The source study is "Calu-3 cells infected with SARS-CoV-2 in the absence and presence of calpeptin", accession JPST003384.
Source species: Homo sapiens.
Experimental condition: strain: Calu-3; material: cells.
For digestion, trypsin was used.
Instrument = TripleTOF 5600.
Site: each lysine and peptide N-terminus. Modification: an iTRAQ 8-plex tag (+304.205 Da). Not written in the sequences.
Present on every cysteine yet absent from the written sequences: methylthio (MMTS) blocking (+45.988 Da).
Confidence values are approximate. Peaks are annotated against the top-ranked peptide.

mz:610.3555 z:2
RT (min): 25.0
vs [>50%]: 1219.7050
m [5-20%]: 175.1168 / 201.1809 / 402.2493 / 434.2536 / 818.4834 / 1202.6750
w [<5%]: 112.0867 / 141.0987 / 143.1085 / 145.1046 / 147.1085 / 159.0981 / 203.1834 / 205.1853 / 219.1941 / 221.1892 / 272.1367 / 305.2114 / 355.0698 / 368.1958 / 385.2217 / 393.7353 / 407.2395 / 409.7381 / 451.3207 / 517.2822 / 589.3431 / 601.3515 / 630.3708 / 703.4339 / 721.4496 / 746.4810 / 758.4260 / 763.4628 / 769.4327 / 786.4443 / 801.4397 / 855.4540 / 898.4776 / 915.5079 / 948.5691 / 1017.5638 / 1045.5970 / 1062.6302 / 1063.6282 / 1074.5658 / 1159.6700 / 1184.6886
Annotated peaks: 112.0867 Imm-R-NH3 | 175.1168 y1+ | 272.1367 y2-NH3+ | 305.2114 whole tag | 385.2217 y3-NH3+ | 393.7353 y6++ | 402.2493 y3+ | 409.7381 b4++ | 434.2536 b1+ | 517.2822 y4+ | 601.3515 p-H2O++ | 703.4339 b3+ | 769.4327 y6-NH3+ | 786.4443 y6+ | 801.4397 b4-NH3+ | 818.4834 b4+ | 1045.5970 b6+ | 1219.7050 p+
Rank 1: EIRDINR
Match confidence: 0.70
Precursor neutral mass: 1218.696 Da